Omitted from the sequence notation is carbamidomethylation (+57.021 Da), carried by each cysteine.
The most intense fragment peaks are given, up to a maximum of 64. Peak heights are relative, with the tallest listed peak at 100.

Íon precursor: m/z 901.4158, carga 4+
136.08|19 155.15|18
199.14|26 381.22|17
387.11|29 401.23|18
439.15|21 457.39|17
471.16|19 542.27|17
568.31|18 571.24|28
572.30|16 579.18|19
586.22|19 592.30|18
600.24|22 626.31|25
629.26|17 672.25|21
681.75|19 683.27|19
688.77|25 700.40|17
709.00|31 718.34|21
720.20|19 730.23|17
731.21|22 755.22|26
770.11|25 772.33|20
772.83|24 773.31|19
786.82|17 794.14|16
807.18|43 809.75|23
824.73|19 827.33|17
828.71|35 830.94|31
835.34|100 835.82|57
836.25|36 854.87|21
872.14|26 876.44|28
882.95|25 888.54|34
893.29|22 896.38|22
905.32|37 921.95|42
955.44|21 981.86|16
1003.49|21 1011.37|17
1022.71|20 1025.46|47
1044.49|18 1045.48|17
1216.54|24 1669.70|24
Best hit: LIDGQVEAENFPGYSVITPPEDEDSQNSNFYK (confidence 90%)
PTMs: none
Chemical formula: C159H232N38O58
Monoisotopic mass: 3601.6373 Da
Precursor error: -0.9 ppm
Backbone bonds with an ion: 7 of 31
Protein match: DUF1868 domain-containing protein (Tery_0211, Q119X4)
Protein's organism: Trichodesmium erythraeum
Order not shown by the fragments: L1-V6, E7-E9, N10-F11, P12-T18, P20-Q26, N27-S28, N29-K32
Peak assignments: 571.24 y4+, 772.33 y6+, 786.82 y13++, 1669.70 y14+, 835.34 y14++, 626.31 b6+, 955.44 b9+, 1216.54 b11+, 439.15 y3-H2O+, 381.22 b4-H2O+, 199.14 a2+, 755.22 b7+ or y6-NH3+, 136.08 immonium Y

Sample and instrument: In terms of species, the sample is from Trichodesmium erythraeum IMS101. Sample details: strain: IMS101. Proteolytic enzyme: trypsin. MS/MS acquired on Orbitrap Fusion. Fragment tolerance: 0.5 m/z.